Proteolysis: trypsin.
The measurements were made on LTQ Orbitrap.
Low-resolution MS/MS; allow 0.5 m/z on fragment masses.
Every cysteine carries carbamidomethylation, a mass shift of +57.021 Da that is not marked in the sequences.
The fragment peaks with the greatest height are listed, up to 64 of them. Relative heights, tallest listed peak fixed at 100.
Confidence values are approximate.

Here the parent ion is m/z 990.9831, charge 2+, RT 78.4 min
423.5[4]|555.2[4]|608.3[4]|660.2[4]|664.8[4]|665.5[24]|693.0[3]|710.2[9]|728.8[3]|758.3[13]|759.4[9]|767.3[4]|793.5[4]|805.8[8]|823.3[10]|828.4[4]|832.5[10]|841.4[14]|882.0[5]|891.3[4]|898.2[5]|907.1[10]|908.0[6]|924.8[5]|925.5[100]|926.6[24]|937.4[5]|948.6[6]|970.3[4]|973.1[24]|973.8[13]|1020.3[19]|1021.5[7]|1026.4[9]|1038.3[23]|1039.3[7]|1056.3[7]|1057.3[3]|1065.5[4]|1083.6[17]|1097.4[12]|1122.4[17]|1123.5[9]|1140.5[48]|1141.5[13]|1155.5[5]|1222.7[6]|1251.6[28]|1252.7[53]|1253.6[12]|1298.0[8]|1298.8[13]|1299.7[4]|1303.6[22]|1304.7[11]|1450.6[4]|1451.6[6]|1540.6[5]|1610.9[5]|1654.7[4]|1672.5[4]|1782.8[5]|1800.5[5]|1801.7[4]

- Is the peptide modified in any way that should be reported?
  Yes, a heavy SILAC label on R18.

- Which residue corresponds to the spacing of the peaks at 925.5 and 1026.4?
  Here the gap is 100.9, a match for threonine (T) with its residue mass of 101.0.

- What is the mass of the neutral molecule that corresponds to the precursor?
  1979.952 Da, the result of (m/z minus 1.00728) times 2.

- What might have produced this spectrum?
  1. LSVACFYGGTPYGGQIER[Label:13C(6)] | 99%

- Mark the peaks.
  y3: 423.5
y5: 608.3
b6-H2O: 660.2
y6: 665.5
b7-H2O: 823.3
y7: 828.4
y15-H2O^2: 832.5
b7: 841.4
y8: 925.5
y8+i: 926.6
b9-H2O: 937.4
y9: 1026.4
b10: 1056.3
b10+i: 1057.3
y10-H2O: 1065.5
y10: 1083.6
y11: 1140.5
y11+i: 1141.5
y12: 1303.6
y12+i: 1304.7
y13: 1450.6
b15-H2O: 1540.6
y14: 1610.9
b16-NH3: 1654.7
b17-H2O: 1782.8